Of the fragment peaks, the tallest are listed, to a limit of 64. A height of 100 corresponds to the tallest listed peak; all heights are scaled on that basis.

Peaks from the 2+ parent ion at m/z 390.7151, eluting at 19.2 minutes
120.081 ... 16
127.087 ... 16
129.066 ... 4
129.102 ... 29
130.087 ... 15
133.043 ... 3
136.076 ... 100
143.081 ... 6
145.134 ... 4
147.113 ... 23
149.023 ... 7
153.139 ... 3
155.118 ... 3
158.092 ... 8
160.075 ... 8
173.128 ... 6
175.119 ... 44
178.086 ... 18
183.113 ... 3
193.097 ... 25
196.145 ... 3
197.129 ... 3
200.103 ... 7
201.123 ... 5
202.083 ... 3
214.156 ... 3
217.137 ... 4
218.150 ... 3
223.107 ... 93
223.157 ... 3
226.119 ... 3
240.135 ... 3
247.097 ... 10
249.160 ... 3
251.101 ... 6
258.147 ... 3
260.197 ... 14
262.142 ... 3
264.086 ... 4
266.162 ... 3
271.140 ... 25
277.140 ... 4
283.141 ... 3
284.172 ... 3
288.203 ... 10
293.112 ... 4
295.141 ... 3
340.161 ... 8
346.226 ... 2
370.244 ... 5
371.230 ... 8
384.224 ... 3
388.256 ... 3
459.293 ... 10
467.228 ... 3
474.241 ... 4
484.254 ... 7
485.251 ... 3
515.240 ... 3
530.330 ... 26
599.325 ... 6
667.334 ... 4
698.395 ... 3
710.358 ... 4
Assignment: SYAAQLK (firm, 99%)
Theoretical neutral mass: 779.4178 Da
Intensity explained: 56%
Cleavages seen: 5 of 6
Residues whose order the peaks leave open: S1-Y2
Peak assignments: 136.076: imm(Y) | 223.107: a2 | 129.102: y1-H2O | 530.330: y5 | 271.140: AAQ internal | 147.113: y1 | 130.087: y1-NH3 | 260.197: y2 | 459.293: y4 | 371.230: y3-NH3 | 200.103: AQ internal | 251.101: b2 | 143.081: AA internal | 370.244: y3-H2O | 388.256: y3 | 384.224: AAQL internal

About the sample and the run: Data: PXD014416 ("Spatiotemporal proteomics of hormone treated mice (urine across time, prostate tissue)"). Biological source: Mus musculus. Experimental condition: material: prostate; treatment: untreated; time: 8 weeks. Protease used: trypsin. Mass spectrometer Q Exactive, fragmentation HCD.